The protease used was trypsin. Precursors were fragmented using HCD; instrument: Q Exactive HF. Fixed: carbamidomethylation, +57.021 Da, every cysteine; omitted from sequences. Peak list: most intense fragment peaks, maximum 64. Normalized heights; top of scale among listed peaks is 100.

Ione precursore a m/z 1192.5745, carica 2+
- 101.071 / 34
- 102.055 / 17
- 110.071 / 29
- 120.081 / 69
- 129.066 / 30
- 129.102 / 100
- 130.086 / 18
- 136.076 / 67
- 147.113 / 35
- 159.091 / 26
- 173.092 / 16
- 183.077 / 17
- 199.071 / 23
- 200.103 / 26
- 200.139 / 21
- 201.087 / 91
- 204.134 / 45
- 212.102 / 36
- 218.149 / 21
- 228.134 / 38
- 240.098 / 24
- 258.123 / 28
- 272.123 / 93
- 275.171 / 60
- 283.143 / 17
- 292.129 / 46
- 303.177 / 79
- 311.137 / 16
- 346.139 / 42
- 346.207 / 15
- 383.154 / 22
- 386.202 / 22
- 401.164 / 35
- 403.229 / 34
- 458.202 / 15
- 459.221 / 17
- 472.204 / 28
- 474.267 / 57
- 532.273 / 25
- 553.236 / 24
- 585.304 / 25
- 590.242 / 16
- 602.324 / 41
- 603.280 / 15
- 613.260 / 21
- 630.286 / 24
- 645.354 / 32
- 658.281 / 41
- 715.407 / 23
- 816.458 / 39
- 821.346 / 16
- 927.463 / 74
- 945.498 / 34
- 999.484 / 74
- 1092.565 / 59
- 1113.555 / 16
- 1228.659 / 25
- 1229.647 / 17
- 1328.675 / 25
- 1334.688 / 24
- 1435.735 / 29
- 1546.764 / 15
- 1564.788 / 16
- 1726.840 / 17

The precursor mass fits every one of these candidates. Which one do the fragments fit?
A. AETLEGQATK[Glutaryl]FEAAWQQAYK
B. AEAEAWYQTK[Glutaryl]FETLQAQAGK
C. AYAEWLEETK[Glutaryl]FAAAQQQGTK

Answer: B

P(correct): 90%
Fragment ions: 101.071 = Imm-Q, 102.055 = Imm-E, 120.081 = Imm-F, 129.066 = internal-AG, 129.102 = y1-H2O, 130.086 = y1-NH3, 136.076 = Imm-Y, 147.113 = y1, 159.091 = Imm-W, 173.092 = a2, 183.077 = b2-H2O, 200.103 = internal-QA, 201.087 = b2, 204.134 = y2, 258.123 = internal-AW, 272.123 = b3, 275.171 = y3, 292.129 = internal-YQ, 383.154 = b4-H2O, 386.202 = y4-NH3, 401.164 = b4, 403.229 = y4, 458.202 = internal-AEAW, 472.204 = b5, 474.267 = y5, 602.324 = y6, 630.286 = a6, 658.281 = b6, 715.407 = y7, 816.458 = y8, 821.346 = b7, 945.498 = y9, 1092.565 = y10, 1334.688 = y11, 1435.735 = y12, 1546.764 = y13-NH3